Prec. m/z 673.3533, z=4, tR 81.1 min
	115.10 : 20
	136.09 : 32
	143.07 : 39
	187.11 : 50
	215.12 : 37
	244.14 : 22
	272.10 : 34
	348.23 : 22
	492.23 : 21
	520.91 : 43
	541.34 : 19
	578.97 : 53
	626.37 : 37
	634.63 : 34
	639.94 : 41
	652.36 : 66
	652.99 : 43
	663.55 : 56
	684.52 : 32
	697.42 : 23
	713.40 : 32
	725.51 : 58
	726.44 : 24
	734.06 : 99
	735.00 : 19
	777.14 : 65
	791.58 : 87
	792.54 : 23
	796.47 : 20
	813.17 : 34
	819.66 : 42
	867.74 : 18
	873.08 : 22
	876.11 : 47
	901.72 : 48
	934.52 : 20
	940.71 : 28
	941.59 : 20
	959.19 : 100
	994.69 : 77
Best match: RLVAEGVVDQAWVDENIKQYTTR (good)
Elemental formula: C118H188N34O38 | Monoisotopic mass: 2689.3824 Da | Precursor error: +0.6 ppm | Cleavages seen: 4 of 22 | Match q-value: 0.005 | Residues whose order the peaks leave open: R1-G6, V8-A11, W12-I17, K18-R23
Fragment ions: y6 (796.47); y12^2 (777.14); b6 (626.37); b7 (725.51); a5 (541.34); a7 (697.42); y14-H2O^2 or y14-NH3^2 (867.74); immonium Y (136.09); b7 isotope (726.44)

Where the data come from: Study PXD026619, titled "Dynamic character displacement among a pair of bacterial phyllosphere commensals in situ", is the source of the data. Species listed for the study: Rhizobium sp. Leaf68 and Sphingomonas sp. Leaf257. Two leaf commensal bacteria, Sphingomonas Leaf257 and Rhizobium Leaf68, were recovered from Arabidopsis phyllosphere after mono- or co-colonization and their proteomes compared. Growth on agar served as a reference to in planta conditions. The aim was to test whether co-occurrence shifts proteome allocation. Proteolysis was carried out with trypsin. Fragmentation was carried out by HCD, with Orbitrap Fusion as the instrument. Fragment m/z values are accurate only to about 0.5.